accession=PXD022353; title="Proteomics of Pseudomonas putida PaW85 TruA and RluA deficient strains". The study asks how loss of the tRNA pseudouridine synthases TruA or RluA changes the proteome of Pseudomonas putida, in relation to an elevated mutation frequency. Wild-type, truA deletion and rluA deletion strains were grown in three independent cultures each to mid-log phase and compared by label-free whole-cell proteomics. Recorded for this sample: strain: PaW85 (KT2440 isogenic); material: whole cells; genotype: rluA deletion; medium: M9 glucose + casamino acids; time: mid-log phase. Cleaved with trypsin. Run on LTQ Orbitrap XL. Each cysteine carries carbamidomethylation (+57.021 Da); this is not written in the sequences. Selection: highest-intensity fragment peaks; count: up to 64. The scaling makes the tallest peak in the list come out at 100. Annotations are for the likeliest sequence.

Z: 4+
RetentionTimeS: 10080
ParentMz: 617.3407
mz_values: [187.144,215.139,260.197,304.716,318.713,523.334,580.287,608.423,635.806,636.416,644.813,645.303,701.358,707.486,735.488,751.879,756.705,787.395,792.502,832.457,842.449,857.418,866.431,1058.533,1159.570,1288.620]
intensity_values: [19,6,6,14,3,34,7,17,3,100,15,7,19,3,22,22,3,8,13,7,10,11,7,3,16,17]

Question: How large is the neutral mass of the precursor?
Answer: Evaluating 4 × (m/z − 1.00728) gives 2465.334 Da.

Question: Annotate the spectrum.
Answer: 187.144 is y(3)++, 215.139 is TI internal, 260.197 is y(2)+, 318.713 is b(6)++, 523.334 is b(5)+, 580.287 is y(10)++, 608.423 is a(6)+, 635.806 is y(11)-H2O++, 636.416 is b(6)+, 644.813 is y(11)++, 701.358 is y(12)++, 707.486 is a(7)+, 735.488 is b(7)+, 751.879 is y(13)++, 787.395 is y(14)++, 792.502 is b(8)+, 842.449 is y(7)+, 857.418 is y(16)-H2O++, 866.431 is y(16)++, 1058.533 is y(9)+, 1159.570 is y(10)+, 1288.620 is y(11)+

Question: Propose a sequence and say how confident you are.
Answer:
#1 LGRPVLVGTATIETSEHMSNLLK 99%

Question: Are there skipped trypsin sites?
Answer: None present.

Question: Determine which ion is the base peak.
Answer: m/z: 636.416 | Ion: b(6)+ | Description: the first 6 residues (LGRPVL), charge 1+

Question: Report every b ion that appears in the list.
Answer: b5, b6, b7 and b8.